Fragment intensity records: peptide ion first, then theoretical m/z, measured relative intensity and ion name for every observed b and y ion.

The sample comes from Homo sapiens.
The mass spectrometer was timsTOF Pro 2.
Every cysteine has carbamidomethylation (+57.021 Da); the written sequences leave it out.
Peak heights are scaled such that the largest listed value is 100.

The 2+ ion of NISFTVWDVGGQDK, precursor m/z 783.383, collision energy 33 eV
- 228.134,88 <b(2)>
- 315.166,79 <b(3)>
- 447.220,100 <y(4)>
- 504.241,42 <y(5)>
- 563.282,34 <b(5)>
- 603.310,88 <y(6)>
- 662.351,60 <b(6)>
- 718.337,32 <y(7)>
- 848.430,23 <b(7)>
- 904.416,79 <y(8)>
- 963.457,67 <b(8)>
- 1003.484,48 <y(9)>
- 1062.526,32 <b(9)>
- 1104.532,69 <y(10)>
- 1251.600,29 <y(11)>
- 1338.632,58 <y(12)>

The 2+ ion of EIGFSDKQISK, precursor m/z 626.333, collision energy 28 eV
- 447.224,52 <b(4)>
- 603.382,86 <y(5)>
- 718.409,77 <y(6)>
- 777.378,47 <b(7)>
- 805.441,79 <y(7)>
- 952.510,40 <y(8)>
- 1009.531,85 <y(9)>
- 1018.520,100 <b(9)>
- 1105.552,75 <b(10)>

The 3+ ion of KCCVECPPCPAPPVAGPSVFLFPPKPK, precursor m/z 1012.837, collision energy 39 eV
- 467.683,20 <b(7)(2+)>
- 548.232,56 <b(4)>
- 566.366,71 <y(5)>
- 596.224,100 <b(9)(2+)>
- 677.275,62 <b(5)>
- 680.269,76 <b(11)(2+)>
- 713.434,28 <y(6)>
- 837.305,16 <b(6)>
- 839.490,33 <y(16)(2+)>
- 862.375,72 <b(15)(2+)>
- 890.885,44 <b(16)(2+)>
- 923.535,28 <y(18)(2+)>
- 1032.462,58 <b(19)(2+)>
- 1162.538,67 <b(21)(2+)>
- 1191.441,32 <b(9)>
- 1359.531,52 <b(11)>
- 1677.973,35 <y(16)>

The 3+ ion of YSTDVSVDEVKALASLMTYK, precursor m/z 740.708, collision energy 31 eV
- 251.103,45 <b(2)>
- 467.177,42 <b(4)>
- 542.264,29 <y(4)>
- 566.246,43 <b(5)>
- 612.293,56 <b(11)(2+)>
- 647.812,48 <b(12)(2+)>
- 677.376,41 <y(12)(2+)>
- 734.889,100 <y(13)(2+)>
- 742.380,39 <y(6)>
- 784.424,48 <y(14)(2+)>
- 813.417,20 <y(7)>
- 827.940,51 <y(15)(2+)>
- 877.474,37 <y(16)(2+)>
- 926.502,39 <y(8)>
- 934.987,41 <y(17)(2+)>
- 985.511,48 <y(18)(2+)>
- 996.416,29 <b(9)>
- 997.539,31 <y(9)>
- 1029.027,51 <y(19)(2+)>
- 1095.484,42 <b(10)>
- 1125.634,33 <y(10)>
- 1223.579,20 <b(11)>